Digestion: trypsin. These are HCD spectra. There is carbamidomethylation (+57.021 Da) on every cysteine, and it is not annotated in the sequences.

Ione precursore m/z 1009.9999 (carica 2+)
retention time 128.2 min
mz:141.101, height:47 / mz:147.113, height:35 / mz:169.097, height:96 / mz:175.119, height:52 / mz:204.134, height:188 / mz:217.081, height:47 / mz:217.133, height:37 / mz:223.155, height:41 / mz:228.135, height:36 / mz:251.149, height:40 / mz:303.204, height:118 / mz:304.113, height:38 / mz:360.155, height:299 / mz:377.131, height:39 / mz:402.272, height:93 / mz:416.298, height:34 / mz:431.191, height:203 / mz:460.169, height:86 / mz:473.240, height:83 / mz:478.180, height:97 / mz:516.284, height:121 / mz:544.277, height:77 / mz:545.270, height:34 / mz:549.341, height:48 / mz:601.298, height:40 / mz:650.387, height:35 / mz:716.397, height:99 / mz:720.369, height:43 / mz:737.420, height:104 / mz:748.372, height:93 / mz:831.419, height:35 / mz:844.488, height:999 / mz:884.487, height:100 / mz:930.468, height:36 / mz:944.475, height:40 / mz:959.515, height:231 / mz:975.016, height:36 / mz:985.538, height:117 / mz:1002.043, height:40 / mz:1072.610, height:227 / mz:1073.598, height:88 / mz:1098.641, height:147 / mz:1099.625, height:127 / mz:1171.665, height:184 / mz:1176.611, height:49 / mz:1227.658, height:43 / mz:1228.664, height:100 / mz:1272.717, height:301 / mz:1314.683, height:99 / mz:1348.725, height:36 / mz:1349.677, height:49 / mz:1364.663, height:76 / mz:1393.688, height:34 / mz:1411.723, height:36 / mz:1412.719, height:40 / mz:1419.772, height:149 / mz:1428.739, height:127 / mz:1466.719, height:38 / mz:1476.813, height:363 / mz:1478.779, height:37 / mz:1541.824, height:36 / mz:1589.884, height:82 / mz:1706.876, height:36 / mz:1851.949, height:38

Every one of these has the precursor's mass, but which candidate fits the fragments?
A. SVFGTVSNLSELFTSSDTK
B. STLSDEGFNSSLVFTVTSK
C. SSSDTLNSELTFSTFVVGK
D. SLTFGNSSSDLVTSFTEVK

Candidate C: SSSDTLNSELTFSTFVVGK.

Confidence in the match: 99%
Ions assigned:
- y1+, 147.113
- y2+, 204.134
- y3+, 303.204
- SDT internal, 304.113
- b4+, 377.131
- y4+, 402.272
- b5-H2O+, 460.169
- b5+, 478.180
- y5+, 549.341
- y6+, 650.387
- y7+, 737.420
- y8+, 884.487
- y9+, 985.538
- y11+, 1227.658
- y12+, 1314.683
- y13-NH3+, 1411.723
- y13-NH3+ isotope, 1412.719
- y13+, 1428.739
- y14+, 1541.824
Looks chimeric with: APFDLGFTVIDPTTELRK, 2+, precursor 1010.55. Ions: b2+ 169.097, y3+ 416.298, b4+ 431.191, b5+ 544.277, b6+ 601.298, b7+ 748.372, y7+ 844.488, y8+ 959.515, y10+ 1171.665, y11+ 1272.717, y13+ 1476.813, y14+ 1589.884